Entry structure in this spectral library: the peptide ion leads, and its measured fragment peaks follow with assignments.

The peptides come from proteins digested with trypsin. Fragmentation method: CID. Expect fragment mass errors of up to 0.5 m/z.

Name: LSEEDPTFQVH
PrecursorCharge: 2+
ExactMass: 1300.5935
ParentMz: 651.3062
masses: [259.21, 312.24, 330.23, 338.38, 356.34, 358.44, 359.34, 365.17, 366.36, 383.33, 384.49, 415.90, 441.08, 443.27, 446.33, 459.32, 461.10, 530.29, 533.55, 538.30, 542.50, 551.51, 554.21, 556.12, 569.36, 573.57, 574.36, 575.46, 582.39, 585.90, 594.81, 612.22, 620.27, 621.08, 623.73, 624.57, 628.46, 629.32, 631.48, 632.85, 633.64, 634.51, 639.51, 642.51, 683.05, 710.33, 728.48, 729.40, 747.78, 772.30, 843.44, 844.40, 876.57, 919.49, 920.45, 972.51, 973.44, 1047.63, 1055.70, 1075.68, 1101.54, 1102.72, 1146.41, 1147.48]
heights: [46, 26, 25, 31, 27, 81, 41, 64, 44, 109, 26, 59, 63, 27, 32, 96, 28, 151, 58, 42, 82, 153, 32, 68, 30, 51, 400, 77, 39, 39, 82, 28, 63, 28, 33, 26, 32, 59, 57, 78, 148, 65, 51, 999, 32, 29, 731, 302, 37, 67, 334, 148, 62, 146, 31, 197, 64, 36, 48, 31, 105, 36, 111, 53]
ion: [null, "b3-H2O", "b3", null, null, null, null, null, null, "y3", "y3 13C", null, null, null, null, "b4", null, "y4", null, null, "y9-H2O++", "y9++", null, null, null, null, "b5", "b5 13C", null, null, "y10++", null, null, null, null, null, null, null, "y5", null, null, null, null, "p-H2O++", null, null, "y6", "y6 13C", null, "b7", "y7", "y7 13C", null, "b8", "b8 13C", "y8", "y8 13C", "b9", null, null, "y9", "y9 13C", null, null]
Posterior probability: 99%